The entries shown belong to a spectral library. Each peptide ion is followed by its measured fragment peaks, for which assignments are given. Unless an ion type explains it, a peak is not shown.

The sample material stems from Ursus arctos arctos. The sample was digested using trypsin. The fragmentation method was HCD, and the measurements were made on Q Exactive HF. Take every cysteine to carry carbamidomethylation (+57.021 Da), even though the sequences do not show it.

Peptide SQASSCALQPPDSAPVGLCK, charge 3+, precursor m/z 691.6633
147.11	153	y1
216.10	173	b2
287.14	70	b3
307.14	170	y2
319.11	68	SCA internal
468.21	100	PPDSA internal
477.25	144	y4
522.26	205	y10²⁺
570.79	999	y11²⁺
673.37	539	y6
744.41	75	y7
831.45	171	y8
946.47	167	y9
1043.52	398	y10
1140.58	710	y11
Conf.: firm

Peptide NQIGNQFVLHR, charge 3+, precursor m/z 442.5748
101.07	184	immonium Q
110.07	69	immonium H
120.08	676	immonium F
172.07	125	GN internal
175.12	473	y1
213.14	67	y3²⁺
226.08	369	b2-NH3
243.11	451	b2
251.15	62	LH internal
295.15	79	y2-NH3
300.13	120	GNQ internal
312.18	392	y2
356.19	115	b3
391.72	156	y6-NH3²⁺
413.22	79	b4
425.26	999	y3
477.25	180	y8-NH3²⁺
485.77	330	y8²⁺
524.33	875	y4
542.31	68	y9²⁺
655.31	64	b6
671.40	625	y5
782.43	77	y6-NH3
799.46	136	y6
970.52	138	y8
Conf.: firm

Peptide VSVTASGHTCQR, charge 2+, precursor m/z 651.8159
110.07	65	immonium H
159.11	303	a2
173.13	97	VT-CO internal
175.12	96	y1
187.11	304	b2
201.12	93	VT internal
268.17	292	b3-H2O
270.15	128	SVT-H2O internal
288.15	88	SVT internal
369.21	76	b4-H2O
387.22	85	b4
423.19	175	y7²⁺
458.70	165	y8²⁺
463.21	133	y3
500.22	113	y9-H2O²⁺
509.23	442	y9²⁺
558.77	119	y10²⁺
564.26	255	y4
593.27	78	y11-H2O²⁺
602.28	271	y11²⁺
642.81	133	parent-H2O²⁺
701.31	205	y5
758.34	509	y6
828.34	108	y7-NH3
845.37	937	y7
916.41	729	y8
999.43	72	y9-H2O
1017.45	999	y9
1116.53	150	y10
Conf.: firm